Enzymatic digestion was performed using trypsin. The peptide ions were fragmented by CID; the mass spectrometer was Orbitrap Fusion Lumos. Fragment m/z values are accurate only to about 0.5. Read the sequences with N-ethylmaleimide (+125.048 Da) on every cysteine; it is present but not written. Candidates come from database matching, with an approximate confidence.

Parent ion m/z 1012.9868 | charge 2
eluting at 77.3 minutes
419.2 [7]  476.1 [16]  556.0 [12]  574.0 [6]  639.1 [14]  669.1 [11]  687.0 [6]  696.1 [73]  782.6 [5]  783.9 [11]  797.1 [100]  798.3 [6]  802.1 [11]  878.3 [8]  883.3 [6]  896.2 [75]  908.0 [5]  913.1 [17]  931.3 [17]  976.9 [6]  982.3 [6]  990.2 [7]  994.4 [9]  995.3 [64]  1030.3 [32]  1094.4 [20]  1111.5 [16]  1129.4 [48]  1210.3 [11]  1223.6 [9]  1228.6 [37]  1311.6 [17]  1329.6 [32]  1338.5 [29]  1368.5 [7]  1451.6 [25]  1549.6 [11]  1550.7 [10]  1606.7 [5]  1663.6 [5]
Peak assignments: 419.2 -> y4, 476.1 -> y5, 639.1 -> y6, 696.1 -> y7, 797.1 -> y8, 896.2 -> y9, 995.3 -> y10, 1094.4 -> y11, 1223.6 -> y12, 1338.5 -> y13, 1451.6 -> y14, 574.0 -> b5, 687.0 -> b6, 802.1 -> b7, 931.3 -> b8, 1030.3 -> b9, 1129.4 -> b10, 1228.6 -> b11, 1329.6 -> b12, 1549.6 -> b14, 1606.7 -> b15, 1663.6 -> b16, 878.3 -> y9-H2O, 556.0 -> b5-H2O, 669.1 -> b6-H2O, 913.1 -> b8-H2O, 1111.5 -> b10-H2O, 1210.3 -> b11-H2O, 1311.6 -> b12-H2O, 1368.5 -> b13-H2O
Rank 1: EDTEVLDEVVVTGYGGSQK (almost certain)
Modifications: none; Cleavages seen: 12 of 18; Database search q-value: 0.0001; Precursor neutral mass: 2023.959 Da; Residues the ladder does not order: E1-V5, S17-K19